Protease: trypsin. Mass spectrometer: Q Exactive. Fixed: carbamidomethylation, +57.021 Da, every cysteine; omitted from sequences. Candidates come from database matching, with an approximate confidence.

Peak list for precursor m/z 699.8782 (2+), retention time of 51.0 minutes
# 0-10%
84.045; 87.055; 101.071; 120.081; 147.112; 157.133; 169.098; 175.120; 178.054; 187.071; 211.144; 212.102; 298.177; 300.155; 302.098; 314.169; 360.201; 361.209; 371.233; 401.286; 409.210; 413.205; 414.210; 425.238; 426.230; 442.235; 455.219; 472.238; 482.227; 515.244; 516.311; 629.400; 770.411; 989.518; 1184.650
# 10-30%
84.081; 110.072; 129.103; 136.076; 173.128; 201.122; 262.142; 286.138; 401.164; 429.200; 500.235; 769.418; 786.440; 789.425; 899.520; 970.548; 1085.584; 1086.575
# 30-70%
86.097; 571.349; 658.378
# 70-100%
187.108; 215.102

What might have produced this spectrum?
DVVDALQSPLVDK (confidence 99%)

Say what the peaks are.
187.108: a(2); 215.102: b(2); 86.097: L/I immonium; 658.378: y(6); 571.349: y(5); 1085.584: y(10); 286.138: internal VDA; 262.142: y(2); 84.081: K-NH3 immonium; 786.440: y(7); 899.520: y(8); 769.418: y(7)-NH3; 129.103: y(1)-H2O; 970.548: y(9); 500.235: b(5); 429.200: b(4); 101.071: Q immonium; 147.112: y(1); 361.209: y(3); 84.045: Q-NH3 immonium; 314.169: b(3); 211.144: internal PL; 298.177: internal SPL; 425.238: internal PLVD; 1184.650: y(11); 187.071: internal DA; 300.155: internal DAL; 472.238: a(5); 482.227: b(5)-H2O

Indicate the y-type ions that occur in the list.
y1, y2, y3, y5, y6, y7, y8, y9, y10 and y11.

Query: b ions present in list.
b2, b3, b4 and b5.